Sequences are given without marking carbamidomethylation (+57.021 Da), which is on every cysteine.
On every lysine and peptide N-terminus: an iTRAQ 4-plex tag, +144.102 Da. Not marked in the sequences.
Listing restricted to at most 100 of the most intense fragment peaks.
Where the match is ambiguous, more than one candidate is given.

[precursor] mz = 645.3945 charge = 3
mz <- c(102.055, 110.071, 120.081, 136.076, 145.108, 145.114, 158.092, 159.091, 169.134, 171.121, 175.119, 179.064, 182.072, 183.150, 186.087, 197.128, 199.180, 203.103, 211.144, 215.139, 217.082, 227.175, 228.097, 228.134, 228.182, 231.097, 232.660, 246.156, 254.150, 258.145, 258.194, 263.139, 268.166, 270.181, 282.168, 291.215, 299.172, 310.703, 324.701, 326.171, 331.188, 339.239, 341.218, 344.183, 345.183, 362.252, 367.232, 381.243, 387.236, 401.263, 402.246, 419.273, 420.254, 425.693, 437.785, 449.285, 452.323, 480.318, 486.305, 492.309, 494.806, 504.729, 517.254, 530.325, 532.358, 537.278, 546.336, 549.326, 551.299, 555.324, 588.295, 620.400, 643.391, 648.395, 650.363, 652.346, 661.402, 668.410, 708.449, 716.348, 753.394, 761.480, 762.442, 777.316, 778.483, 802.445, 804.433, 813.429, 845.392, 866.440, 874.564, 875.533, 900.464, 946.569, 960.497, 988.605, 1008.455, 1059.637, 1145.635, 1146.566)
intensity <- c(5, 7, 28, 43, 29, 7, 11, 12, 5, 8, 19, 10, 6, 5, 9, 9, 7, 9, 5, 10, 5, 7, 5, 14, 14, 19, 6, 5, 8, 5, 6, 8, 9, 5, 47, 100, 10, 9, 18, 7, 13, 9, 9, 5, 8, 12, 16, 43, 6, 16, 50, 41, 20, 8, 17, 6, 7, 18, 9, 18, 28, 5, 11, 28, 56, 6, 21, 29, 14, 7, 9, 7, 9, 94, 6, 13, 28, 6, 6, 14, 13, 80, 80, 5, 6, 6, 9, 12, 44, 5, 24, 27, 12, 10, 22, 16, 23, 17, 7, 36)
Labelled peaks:
| m/z | ion |
|---|---|
| 291.215 | y1 |
| 419.273 | y2 |
| 532.358 | y3 |
| 661.402 | y4 |
| 762.442 | y5 |
| 875.533 | y6 |
| 946.569 | y7 |
| 778.483 | y13²⁺ |
| 282.168 | b1 |
| 492.309 | b3 |
| 549.326 | b4 |
| 648.395 | b5 |
| 324.701 | b5²⁺ |
| 761.480 | b6 |
| 381.243 | b6²⁺ |
| 874.564 | b7 |
| 437.785 | b7²⁺ |
| 988.605 | b8 |
| 494.806 | b8²⁺ |
| 1059.637 | b9 |
| 530.325 | b9²⁺ |
| 401.263 | y2-H2O |
| 402.246 | y2-NH3 |
| 643.391 | y4-H2O |
| 620.400 | a5 |
| 158.092 | int NA-CO |
| 183.150 | int PI-CO |
| 186.087 | int NA |
| 197.128 | int IT-H2O |
| 199.180 | int LL-CO |
| 203.103 | int TE-CO |
| 211.144 | int PI |
| 215.139 | int IT |
| 227.175 | int LL |
| 228.134 | int LN |
| 231.097 | int TE |
| 268.166 | int PIG |
| 270.181 | int IGV |
| 299.172 | int LNA |
| 326.171 | int ITE-H2O |
| 341.218 | int LLN |
| 344.183 | int ITE |
| 367.232 | int PIGV |
| 480.318 | int PIGVL |
| 102.055 | imm. E |
| 110.071 | imm. H |
| 145.108 | whole tag |
Match: HPIGVLLNAITELQK (very strong, 99%)
Molecular formula: C83[13C]6H152N22[15N]2O23
Calculated mass: 1933.1604 Da
Explained intensity: 65%
Cleavages seen: 14 of 14
Source protein: Protein MEMO1 (Memo1, Q91VH6)
Organism: Mus musculus
Neutral mass: 1933.162 Da
Stretches of unproven order: none

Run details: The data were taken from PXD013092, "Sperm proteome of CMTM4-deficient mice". Sampled organism(s): Mus musculus. Recorded for this sample: material: sperm; itraq mix: Cmtm4 knockout and wild type. The digesting enzyme was trypsin. Recorded on Q Exactive.